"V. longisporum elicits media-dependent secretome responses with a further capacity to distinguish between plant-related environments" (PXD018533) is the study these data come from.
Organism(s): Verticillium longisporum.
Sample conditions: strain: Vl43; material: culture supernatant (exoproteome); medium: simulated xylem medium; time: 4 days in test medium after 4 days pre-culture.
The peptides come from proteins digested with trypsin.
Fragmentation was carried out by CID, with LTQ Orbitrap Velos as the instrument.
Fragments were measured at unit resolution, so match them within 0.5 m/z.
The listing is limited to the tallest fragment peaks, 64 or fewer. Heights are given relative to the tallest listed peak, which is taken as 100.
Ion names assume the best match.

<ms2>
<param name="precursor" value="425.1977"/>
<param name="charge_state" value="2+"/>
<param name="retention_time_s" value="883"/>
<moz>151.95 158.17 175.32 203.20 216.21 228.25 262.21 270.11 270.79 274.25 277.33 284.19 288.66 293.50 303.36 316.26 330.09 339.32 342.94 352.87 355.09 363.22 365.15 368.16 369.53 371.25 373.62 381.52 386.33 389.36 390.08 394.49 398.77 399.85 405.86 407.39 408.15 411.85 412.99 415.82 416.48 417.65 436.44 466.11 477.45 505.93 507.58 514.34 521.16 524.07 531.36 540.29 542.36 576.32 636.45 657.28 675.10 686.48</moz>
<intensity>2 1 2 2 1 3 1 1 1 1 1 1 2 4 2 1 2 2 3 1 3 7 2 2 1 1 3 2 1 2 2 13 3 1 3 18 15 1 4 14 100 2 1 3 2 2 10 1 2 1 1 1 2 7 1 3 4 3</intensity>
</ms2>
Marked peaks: y(4) = 507.58, y(6)^2 = 339.32, b(7) = 675.10, b(7)-H2O = 657.28, prec-H2O^2 = 416.48
Likeliest peptide: DGGIAC[Propionamide]SR
Est. probability: 0.55
Competing matches: something unlisted (0.45)
Observed mass: 848.381 Da